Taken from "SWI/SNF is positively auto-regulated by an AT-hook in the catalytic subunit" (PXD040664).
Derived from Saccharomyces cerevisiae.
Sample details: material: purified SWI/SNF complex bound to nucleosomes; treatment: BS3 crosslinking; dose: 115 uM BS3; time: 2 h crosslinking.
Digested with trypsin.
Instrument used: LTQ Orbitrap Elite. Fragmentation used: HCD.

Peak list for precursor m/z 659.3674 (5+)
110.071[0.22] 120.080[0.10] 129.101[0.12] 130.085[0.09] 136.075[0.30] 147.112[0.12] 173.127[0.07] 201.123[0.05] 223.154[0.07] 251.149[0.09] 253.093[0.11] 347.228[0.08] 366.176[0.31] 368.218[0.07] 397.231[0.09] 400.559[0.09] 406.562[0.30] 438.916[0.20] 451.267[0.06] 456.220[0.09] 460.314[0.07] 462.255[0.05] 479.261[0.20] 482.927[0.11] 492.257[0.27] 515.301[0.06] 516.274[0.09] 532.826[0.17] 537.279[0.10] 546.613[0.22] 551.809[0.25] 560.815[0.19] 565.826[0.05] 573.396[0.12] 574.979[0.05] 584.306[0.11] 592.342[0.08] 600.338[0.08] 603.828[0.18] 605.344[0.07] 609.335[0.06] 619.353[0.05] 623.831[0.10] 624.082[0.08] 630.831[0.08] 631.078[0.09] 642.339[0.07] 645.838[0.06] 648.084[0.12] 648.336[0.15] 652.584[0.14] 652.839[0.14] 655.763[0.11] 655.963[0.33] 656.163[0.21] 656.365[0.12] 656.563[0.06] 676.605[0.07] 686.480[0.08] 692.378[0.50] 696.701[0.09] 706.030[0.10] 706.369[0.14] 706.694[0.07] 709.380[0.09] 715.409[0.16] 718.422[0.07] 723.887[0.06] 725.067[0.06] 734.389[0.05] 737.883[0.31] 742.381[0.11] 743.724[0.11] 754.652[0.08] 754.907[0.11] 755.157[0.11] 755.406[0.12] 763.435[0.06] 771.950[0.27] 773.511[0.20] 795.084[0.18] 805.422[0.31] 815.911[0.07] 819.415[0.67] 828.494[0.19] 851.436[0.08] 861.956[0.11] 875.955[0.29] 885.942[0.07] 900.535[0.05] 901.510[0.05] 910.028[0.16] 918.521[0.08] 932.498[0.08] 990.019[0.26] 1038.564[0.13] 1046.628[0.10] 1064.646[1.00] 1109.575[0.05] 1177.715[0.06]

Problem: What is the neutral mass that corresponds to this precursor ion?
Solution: The calculation (m/z − 1.00728) × 5 returns 3291.801 Da.

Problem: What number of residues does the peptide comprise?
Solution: Length: 29 residues.

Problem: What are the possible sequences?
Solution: SRPDRPKPVSPPC[+57.0215]YIIDHIPGHSLLLSIK [0.99]

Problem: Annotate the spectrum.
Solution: y1 (147.112); y3 (347.228); y4 (460.314); y5 (573.396); y6 (686.480); y7 (773.511); y10 (1064.646); y10^2 (532.826); y13^2 (715.409); y14^2 (771.950); y15^2 (828.494); y16^2 (910.028); y18^2 (1038.564); y19^3 (725.067); b4 (456.220); b6 (709.380); b10^2 (560.815); b11^2 (609.335); b11^3 (406.562); b12^3 (438.916); b13^2 (737.883); b13^3 (492.257); b14^2 (819.415); b14^3 (546.613); b15^2 (875.955); b15^3 (584.306); b16^2 (932.498); b17^2 (990.019); b18^3 (706.030); b19^3 (743.724); b21^3 (795.084); y1-H2O (129.101); y1-NH3 (130.085); y10-H2O (1046.628); y14-NH3^2 (763.435); y16-NH3^2 (901.510); b10-H2O^2 (551.809); b11-H2O^2 (600.338); prec-H2O^5 (655.763); prec-NH3^5 (655.963); int SL-CO (173.127); int SL (201.123); int HI-CO (223.154); int HI (251.149); int DH (253.093); int IDH (366.176); int HSLL (451.267); int IIDH (479.261); int PGHSLL (605.344); imm. H (110.071); imm. Y (136.075); prec-NH3^5 M+1 (656.163); prec-NH3^5 M+2 (656.365); prec-NH3^5 M+3 (656.563); b18^3 M+1 (706.369)

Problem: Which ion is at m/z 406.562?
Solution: The identity of the m/z 406.562 peak is b11^3: the first 11 residues (SRPDRPKPVSP), charge 3+.